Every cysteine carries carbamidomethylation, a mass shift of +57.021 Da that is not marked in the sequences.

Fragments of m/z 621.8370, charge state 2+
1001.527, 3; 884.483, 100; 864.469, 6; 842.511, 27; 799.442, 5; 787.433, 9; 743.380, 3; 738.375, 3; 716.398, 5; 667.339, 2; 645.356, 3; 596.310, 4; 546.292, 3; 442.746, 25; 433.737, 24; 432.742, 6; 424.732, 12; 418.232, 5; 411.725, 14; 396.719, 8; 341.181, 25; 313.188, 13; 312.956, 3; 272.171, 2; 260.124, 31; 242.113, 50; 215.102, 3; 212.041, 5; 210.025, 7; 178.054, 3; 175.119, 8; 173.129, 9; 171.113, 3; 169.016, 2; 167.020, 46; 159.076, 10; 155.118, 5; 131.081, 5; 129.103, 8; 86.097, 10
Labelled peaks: 129.103 is y1-H2O, 131.081 is a2, 159.076 is b2, 171.113 is int. AV, 242.113 is b3-H2O, 260.124 is b3, 341.181 is b4-H2O, 418.232 is y4, 433.737 is y9-H2O++, 442.746 is y9++, 546.292 is y5, 645.356 is y6, 716.398 is y7, 787.433 is y8, 884.483 is y9
Top hit: SATVPAAVQEAAK 99%
PTMs: none
Monoisotopic mass: 1241.6616 Da
Precursor mass error: -1.7 ppm
Explained intensity: 59%
Bond coverage: 8 of 12
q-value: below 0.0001

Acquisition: Organism of origin: Pseudomonas aeruginosa PAO1. Recorded for this sample: strain: PAO1; material: cell lysate; medium: iron-starvation medium. The digestion used trypsin. The experiment used Q Exactive as its mass spectrometer.